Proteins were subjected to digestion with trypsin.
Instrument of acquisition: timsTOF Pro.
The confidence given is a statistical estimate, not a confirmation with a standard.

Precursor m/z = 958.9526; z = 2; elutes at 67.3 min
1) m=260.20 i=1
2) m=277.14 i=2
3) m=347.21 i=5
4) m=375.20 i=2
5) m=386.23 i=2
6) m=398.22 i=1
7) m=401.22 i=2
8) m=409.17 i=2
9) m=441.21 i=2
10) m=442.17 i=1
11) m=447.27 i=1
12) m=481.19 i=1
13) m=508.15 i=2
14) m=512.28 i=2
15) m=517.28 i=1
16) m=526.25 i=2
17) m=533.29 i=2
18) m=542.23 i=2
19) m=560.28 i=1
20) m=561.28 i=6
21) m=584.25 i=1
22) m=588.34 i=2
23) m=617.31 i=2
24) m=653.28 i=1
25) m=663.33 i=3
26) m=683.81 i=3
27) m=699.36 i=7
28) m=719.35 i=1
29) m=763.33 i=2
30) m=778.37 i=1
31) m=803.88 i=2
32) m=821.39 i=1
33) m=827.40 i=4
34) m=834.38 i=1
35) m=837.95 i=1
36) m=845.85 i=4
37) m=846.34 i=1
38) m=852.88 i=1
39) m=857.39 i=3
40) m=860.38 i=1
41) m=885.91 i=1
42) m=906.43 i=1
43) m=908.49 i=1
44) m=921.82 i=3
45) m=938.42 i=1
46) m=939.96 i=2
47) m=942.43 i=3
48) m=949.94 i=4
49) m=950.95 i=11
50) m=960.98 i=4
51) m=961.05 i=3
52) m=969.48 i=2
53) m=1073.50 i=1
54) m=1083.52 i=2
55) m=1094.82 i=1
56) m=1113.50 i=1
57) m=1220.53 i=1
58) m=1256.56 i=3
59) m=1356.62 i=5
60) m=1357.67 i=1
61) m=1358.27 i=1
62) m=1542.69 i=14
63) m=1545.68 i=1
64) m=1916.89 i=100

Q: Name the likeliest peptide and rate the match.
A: FGAVWTGDNAAEWDHLK
Posterior probability: 0.99
Other possibilities: -

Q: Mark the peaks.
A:
* 260.20 = y2 +LK
* 512.28 = y4 +DH
* 827.40 = y6 +EW
* 969.48 = y8 +AA
* 1083.52 = y9 +N
* 1356.62 = y12 +TGD
* 1542.69 = y13 +W
* 821.39 = y14^2 +V
* 375.20 = b4
* 561.28 = b5 +W
* 719.35 = b7 +TG
* 834.38 = b8 +D
* 885.91 = b16^2
* 763.33 = y13-17^2
* 347.21 = a4
* 949.94 = precursor-18^2
* 1916.89 = precursor

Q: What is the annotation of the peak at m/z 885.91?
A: The peak at m/z 885.91 is assigned to b16^2, which represents the first 16 residues (FGAVWTGDNAAEWDHL), charge 2+.

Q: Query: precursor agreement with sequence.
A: The mass error is +2.8 ppm, as the calculated m/z is 958.9499.

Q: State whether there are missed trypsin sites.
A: No missed sites.